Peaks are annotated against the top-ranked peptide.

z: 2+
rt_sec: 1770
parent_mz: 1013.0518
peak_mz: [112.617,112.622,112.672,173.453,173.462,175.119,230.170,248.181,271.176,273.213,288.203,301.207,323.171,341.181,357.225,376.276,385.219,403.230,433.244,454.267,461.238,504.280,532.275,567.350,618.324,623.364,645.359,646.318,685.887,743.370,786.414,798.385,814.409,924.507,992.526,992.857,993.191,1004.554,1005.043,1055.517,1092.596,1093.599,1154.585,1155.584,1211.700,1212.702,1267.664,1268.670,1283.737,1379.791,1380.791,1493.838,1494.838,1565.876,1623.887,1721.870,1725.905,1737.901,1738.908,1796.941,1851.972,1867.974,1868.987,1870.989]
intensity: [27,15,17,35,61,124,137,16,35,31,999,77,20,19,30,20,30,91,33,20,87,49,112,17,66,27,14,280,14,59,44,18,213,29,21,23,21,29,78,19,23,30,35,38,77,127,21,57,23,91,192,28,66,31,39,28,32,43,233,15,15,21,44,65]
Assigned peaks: y1 +R 175.119, y2 +L 288.203, y3 +N[+0.9840] 403.230, y5 +LE 645.359, y11 1211.700, y13 +PA 1379.791, b1 +[+229.1629]-A 301.207, b2 +C[+57.0215] 461.238, b3 +A 532.275, b4 +N 646.318, b5 +P 743.370, b6 +A 814.409, b9 +PGS 1055.517, b10 +V 1154.585, b11 +I 1267.664, b13 +LL 1493.838, b15 +EN[+0.9840] 1737.901, y2-NH3 271.176, y3-H2O 385.219, a1 273.213, a2 433.244, a3 504.280, a4 618.324, a6 786.414, int(PAPG) 323.171, int(PGSV) 341.181, int(PGSVI) 454.267, int(PGSVIL) 567.350, whole tag 230.170, b10 M+1 1155.584
Ranked matches:
1) [+229.1629]-AC[+57.0215]ANPAPGSVILLEN[+0.9840]LR, 99%
Chemical formula: C85[13C]4H150N23[15N]O27S
Theoretical neutral mass: 2024.0928 Da
Precursor mass error: -1.8 ppm
Intensity explained: 66%
Cleavages seen: 14 of 16
From protein: Phosphoglycerate kinase 2 (PGK2, P07205)
Location: 107-123
Species: Homo sapiens

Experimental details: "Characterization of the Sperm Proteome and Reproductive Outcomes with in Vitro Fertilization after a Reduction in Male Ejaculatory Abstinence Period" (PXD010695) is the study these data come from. The sample comes from Homo sapiens. Sample conditions: material: sperm from semen; clinical group: normal. Cleaved with trypsin. Mass spectrometer: Orbitrap Fusion. Fragmentation method: HCD.